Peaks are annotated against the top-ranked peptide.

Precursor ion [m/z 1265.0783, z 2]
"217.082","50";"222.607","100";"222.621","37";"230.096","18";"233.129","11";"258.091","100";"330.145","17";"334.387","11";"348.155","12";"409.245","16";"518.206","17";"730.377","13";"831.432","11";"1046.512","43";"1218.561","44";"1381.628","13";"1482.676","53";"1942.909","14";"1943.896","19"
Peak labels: 409.245 [y3], 730.377 [y6], 831.432 [y7], 1046.512 [y10], 1218.561 [y12], 1381.628 [y13], 1482.676 [y14], 1942.909 [y18], 217.082 [b2], 230.096 [int(PC[Carbamidomethyl]-CO)], 258.091 [int(PC[Carbamidomethyl])], 330.145 [int(PYS-H2O)], 348.155 [int(PYS)], 518.206 [int(PC[Carbamidomethyl]PY)], 1943.896 [y18 isotope]
Plausible peptides:
#1 SEIPC[Carbamidomethyl]PYSITYGDGSATTGYYVK (90%)
Theoretical neutral mass: 2528.1417 Da
Explained intensity: 73%
Source protein: Aspartic proteinase-like protein 2 (KK1_007241, A0A151U5G9)
Location: 148-170
Taxon: Cajanus cajan
Neutral mass: 2528.142 Da
Order not shown by the fragments: S1-E2, I3-C5, P6-I9, G12-D13, G14-A16, T18-Y20, Y21-K23

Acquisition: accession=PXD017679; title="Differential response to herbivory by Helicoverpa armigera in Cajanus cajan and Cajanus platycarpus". Sample origin: Cajanus cajan. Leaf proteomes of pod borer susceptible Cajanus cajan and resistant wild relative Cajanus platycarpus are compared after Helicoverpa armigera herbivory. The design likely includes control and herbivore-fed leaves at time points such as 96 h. The sample: material: leaf. Peptides were generated by digestion with trypsin. Tandem mass spectra were obtained on Q Exactive HF.